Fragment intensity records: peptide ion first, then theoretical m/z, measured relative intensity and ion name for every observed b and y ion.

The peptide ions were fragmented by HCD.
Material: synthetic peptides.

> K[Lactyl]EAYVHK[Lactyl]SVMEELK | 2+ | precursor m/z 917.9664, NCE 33
147.113 -- 52 <y1>
260.197 -- 58 <y2>
330.166 -- 61 <b2>
389.239 -- 21 <y3>
401.203 -- 92 <b3>
518.273 -- 17 <y8^2>
518.282 -- 17 <y4>
544.275 -- 8 <b8^2>
564.266 -- 25 <b4>
586.803 -- 27 <y9^2>
593.809 -- 9 <b9^2>
636.337 -- 7 <y10^2>
649.323 -- 23 <y5>
659.329 -- 9 <b10^2>
663.335 -- 12 <b5>
717.869 -- 7 <y11^2>
723.850 -- 8 <b11^2>
748.391 -- 14 <y6>
753.387 -- 29 <y12^2>
788.372 -- 8 <b12^2>
800.394 -- 35 <b6>
817.908 -- 8 <y13^2>
835.423 -- 56 <y7>
1000.510 -- 32 <b7>
1035.539 -- 55 <y8>
1087.542 -- 23 <b8>
1172.598 -- 100 <y9>
1186.610 -- 27 <b9>
1271.666 -- 46 <y10>
1317.651 -- 23 <b10>
1434.730 -- 25 <y11>
1446.693 -- 22 <b11>
1505.767 -- 24 <y12>
1575.736 -- 29 <b12>
1634.809 -- 5 <y13>
1688.820 -- 11 <b13>

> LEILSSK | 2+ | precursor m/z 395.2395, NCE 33
147.113 -- 78 <y1>
234.145 -- 86 <y2>
243.134 -- 58 <b2>
321.177 -- 100 <y3>
338.697 -- 16 <y6^2>
356.218 -- 4 <b3>
434.261 -- 52 <y4>
547.345 -- 54 <y5>
676.388 -- 44 <y6>

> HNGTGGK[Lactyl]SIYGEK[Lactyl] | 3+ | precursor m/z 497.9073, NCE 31
110.071 -- 53 <y1^2>
203.103 -- 2 <y3^2>
205.593 -- 1 <b4^2>
252.109 -- 28 <b2>
284.634 -- 4 <y4^2>
309.131 -- 14 <b3>
341.176 -- 9 <y5^2>
348.177 -- 22 <y2>
362.672 -- 3 <b7^2>
384.692 -- 7 <y6^2>
405.198 -- 61 <y3>
410.178 -- 9 <b4>
467.200 -- 11 <b5>
484.750 -- 2 <y7^2>
524.221 -- 33 <b6>
544.262 -- 1 <b10^2>
568.261 -- 100 <y4>
592.296 -- 5 <y10^2>
681.345 -- 26 <y5>
724.337 -- 17 <b7>
768.377 -- 71 <y6>
811.369 -- 13 <b8>
924.453 -- 2 <b9>

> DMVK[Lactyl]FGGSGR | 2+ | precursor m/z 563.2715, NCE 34
175.119 -- 45 <y1>
232.140 -- 3 <y2>
247.075 -- 38 <b2>
346.143 -- 9 <b3>
376.194 -- 5 <y4>
390.704 -- 6 <y7^2>
433.215 -- 54 <y5>
546.259 -- 2 <b4>
580.284 -- 100 <y6>
780.400 -- 73 <y7>
879.468 -- 27 <y8>

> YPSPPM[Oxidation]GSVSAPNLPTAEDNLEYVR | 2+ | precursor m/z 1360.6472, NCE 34
175.119 -- 24 <y1>
261.123 -- 10 <b2>
274.187 -- 3 <y2>
348.155 -- 5 <b3>
437.251 -- 15 <y3>
445.208 -- 8 <b4>
566.293 -- 8 <y4>
746.318 -- 3 <b7>
793.420 -- 45 <y6>
833.350 -- 3 <b8>
908.447 -- 17 <y7>
932.418 -- 5 <b9>
1037.490 -- 11 <y8>
1090.487 -- 7 <b11>
1108.527 -- 9 <y9>
1138.547 -- 6 <y21^2>
1187.073 -- 44 <y22^2>
1209.575 -- 5 <y10>
1306.627 -- 92 <y11>
1419.711 -- 13 <y12>
1533.754 -- 5 <y13>
1630.807 -- 100 <y14>
1701.844 -- 17 <y15>
1788.876 -- 28 <y16>
1887.945 -- 7 <y17>
1974.977 -- 4 <y18>

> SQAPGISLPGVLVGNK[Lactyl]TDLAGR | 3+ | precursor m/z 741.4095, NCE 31
175.119 -- 41 <y1>
216.098 -- 100 <b2>
287.135 -- 42 <b3>
303.178 -- 39 <y3>
416.262 -- 24 <y4>
416.730 -- 6 <y7^2>
502.262 -- 4 <y9^2>
531.289 -- 6 <y5>
554.293 -- 14 <b6>
632.336 -- 10 <y6>
734.910 -- 11 <y14^2>
754.409 -- 5 <b8>
791.452 -- 4 <y15^2>
832.452 -- 10 <y7>
903.983 -- 7 <b18^2>
946.495 -- 16 <y8>
996.044 -- 10 <b20^2>
1003.517 -- 73 <y9>
1102.585 -- 8 <y10>
1120.636 -- 14 <b12>
1371.759 -- 6 <y13>